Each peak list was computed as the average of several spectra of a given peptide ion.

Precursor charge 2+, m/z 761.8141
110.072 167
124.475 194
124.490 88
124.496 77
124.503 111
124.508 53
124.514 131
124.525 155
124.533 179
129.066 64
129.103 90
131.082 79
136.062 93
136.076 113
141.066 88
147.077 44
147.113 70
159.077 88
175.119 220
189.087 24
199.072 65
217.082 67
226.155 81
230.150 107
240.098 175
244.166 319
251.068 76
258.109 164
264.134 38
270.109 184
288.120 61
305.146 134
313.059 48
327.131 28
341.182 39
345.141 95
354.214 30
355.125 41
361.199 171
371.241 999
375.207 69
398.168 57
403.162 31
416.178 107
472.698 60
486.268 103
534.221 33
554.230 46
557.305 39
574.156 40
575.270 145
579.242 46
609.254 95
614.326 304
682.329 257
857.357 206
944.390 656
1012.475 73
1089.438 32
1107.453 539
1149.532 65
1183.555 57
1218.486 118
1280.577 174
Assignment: ASEQYSY(ph)GADPVR, very high, 99%
Modified residues: phosphorylation on Y7; Theoretical neutral mass: 1521.6137 Da; Bond coverage: 10 of 12; Protein: Coupling protein TraD (traD, P09130); Location: 505-517; Stretches of unproven order: A1-S2, P11-V12
Interpreted peaks:
110.072 167 unknown
124.475 194 unknown
124.490 88 unknown
124.496 77 unknown
124.503 111 unknown
124.508 53 unknown
124.514 131 unknown
124.525 155 unknown
124.533 179 unknown
129.066 64 internal GA
129.103 90 unknown
131.082 79 a2
136.062 93 unknown
136.076 113 immonium Y
141.066 88 b2-H2O
147.077 44 unknown
147.113 70 unknown
159.077 88 b2
175.119 220 y1
189.087 24 internal SE-CO
199.072 65 internal SE-H2O
217.082 67 internal SE
226.155 81 unknown
230.150 107 unknown
240.098 175 internal EQ-H2O
244.166 319 unknown
251.068 76 unknown
258.109 164 internal EQ
264.134 38 unknown
270.109 184 b3-H2O
288.120 61 b3
305.146 134 unknown
313.059 48 unknown
327.131 28 internal SEQ-H2O
341.182 39 unknown
345.141 95 internal SEQ
354.214 30 y3-NH3
355.125 41 unknown
361.199 171 unknown
371.241 999 y3
375.207 69 unknown
398.168 57 b4-H2O
403.162 31 unknown
416.178 107 b4
472.698 60 y8++
486.268 103 y4
534.221 33 unknown
554.230 46 y9++
557.305 39 y5
574.156 40 unknown
575.270 145 unknown
579.242 46 b5
609.254 95 y10-H2O++
614.326 304 y6
682.329 257 unknown
857.357 206 y7
944.390 656 y8
1012.475 73 unknown
1089.438 32 y9-H2O
1107.453 539 y9
1149.532 65 unknown
1183.555 57 unknown
1218.486 118 y10-NH3
1280.577 174 unknown

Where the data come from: Species: Escherichia coli. Fragmented using HCD.